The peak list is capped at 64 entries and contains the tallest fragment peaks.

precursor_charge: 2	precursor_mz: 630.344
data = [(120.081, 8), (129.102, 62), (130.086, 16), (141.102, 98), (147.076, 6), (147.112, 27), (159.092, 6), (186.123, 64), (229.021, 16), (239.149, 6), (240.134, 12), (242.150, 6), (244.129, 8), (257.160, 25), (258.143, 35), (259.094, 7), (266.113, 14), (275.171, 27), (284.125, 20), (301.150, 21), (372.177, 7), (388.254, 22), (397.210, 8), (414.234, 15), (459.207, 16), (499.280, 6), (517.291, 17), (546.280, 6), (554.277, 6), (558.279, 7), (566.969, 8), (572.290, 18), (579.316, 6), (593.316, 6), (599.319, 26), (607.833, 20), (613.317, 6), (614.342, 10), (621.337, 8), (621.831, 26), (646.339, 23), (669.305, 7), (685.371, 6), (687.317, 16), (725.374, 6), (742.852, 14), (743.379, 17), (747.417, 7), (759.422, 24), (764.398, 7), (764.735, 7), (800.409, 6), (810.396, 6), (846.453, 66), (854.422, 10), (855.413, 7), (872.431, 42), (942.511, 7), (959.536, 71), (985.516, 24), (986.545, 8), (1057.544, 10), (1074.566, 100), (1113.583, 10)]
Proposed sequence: [Carbamidomethyl]-KDLSLEEIQK 0.80; or K[Carbamidomethyl]DLSLEEIQK 0.10
The doubt is over which residue is modified.
Precursor neutral mass: 1258.673 Da
Interpreted peaks under the best match: 1074.566 -> y9, 959.536 -> y8, 846.453 -> y7, 186.123 -> b1, 129.102 -> y1-H2O, 872.431 -> b7, 258.143 -> y2-NH3, 147.112 -> y1, 275.171 -> y2, 621.831 -> parent-NH3^2, 257.160 -> y2-H2O, 759.422 -> y6, 985.516 -> b8, 646.339 -> y5, 388.254 -> y3, 301.150 -> b2, 284.125 -> b2-NH3, 517.291 -> y4, 130.086 -> y1-NH3, 459.207 -> int(SLEE), 414.234 -> b3, 1113.583 -> b9, 614.342 -> b5, 854.422 -> b7-H2O, 1057.544 -> y9-NH3, 621.337 -> parent-H2O^2, 397.210 -> b3-NH3, 855.413 -> b7-NH3, 372.177 -> int(LEE), 942.511 -> y8-NH3, 259.094 -> int(EE), 499.280 -> y4-H2O, 242.150 -> int(IQ), 725.374 -> b6-H2O

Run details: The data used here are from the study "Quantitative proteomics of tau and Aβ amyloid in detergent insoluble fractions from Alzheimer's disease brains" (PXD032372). The sample analysed here came from Homo sapiens. Conditions of this sample: material: frontal cortex; clinical group: Alzheimer's disease. Protease for the digest: Lys-N. Fragment spectra were generated by HCD and measured on Orbitrap Eclipse.